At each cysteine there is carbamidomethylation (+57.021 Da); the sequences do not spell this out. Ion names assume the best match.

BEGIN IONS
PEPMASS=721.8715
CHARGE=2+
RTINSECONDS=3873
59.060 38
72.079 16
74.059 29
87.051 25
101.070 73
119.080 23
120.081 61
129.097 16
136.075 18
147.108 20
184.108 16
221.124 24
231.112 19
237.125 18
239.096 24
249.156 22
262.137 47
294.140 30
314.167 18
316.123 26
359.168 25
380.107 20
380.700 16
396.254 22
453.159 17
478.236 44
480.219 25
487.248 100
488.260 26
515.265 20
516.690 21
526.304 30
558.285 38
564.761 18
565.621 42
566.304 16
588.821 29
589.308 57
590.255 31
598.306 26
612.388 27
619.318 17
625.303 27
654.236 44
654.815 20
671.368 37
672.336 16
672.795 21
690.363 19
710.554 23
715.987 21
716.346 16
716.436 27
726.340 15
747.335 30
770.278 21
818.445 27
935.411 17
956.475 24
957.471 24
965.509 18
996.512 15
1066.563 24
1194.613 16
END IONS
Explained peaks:
Imm-T: 74.059
Imm-Q: 101.070
Imm-F: 120.081
a2: 221.124
b2-H2O: 231.112
y2: 262.137
b3-H2O: 359.168
b4: 478.236
y4: 487.248
y5: 558.285
y10-NH3++: 589.308
b5: 625.303
y6: 671.368
y7: 818.445
b8: 956.475
b8 M+1: 957.471
y8: 965.509
y9: 1066.563
y10: 1194.613
ID: FTQTFFLAPQDK
Confidence: 99%
Modified residues: none | Chemical formula: C69H99N15O19 | Calculated monoisotopic mass: 1441.7242 Da | Precursor error: +3.0 ppm | Bonds covered: 8 of 11 | Precursor neutral mass: 1441.728 Da | Order taken from the database: F1-T2, P9-Q10, D11-K12

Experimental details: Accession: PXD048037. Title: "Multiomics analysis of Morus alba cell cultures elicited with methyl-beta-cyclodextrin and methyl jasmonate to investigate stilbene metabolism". organism=Morus alba. Recorded for this sample: material: suspension culture cells; extract: total protein, phenol extraction, tryptic digest; treatment: control (unelicited); time: 72 h. Enzymatic digestion was performed using trypsin. The spectra come from 6550 iFunnel Q-TOF LC/MS, and fragmentation was by CID.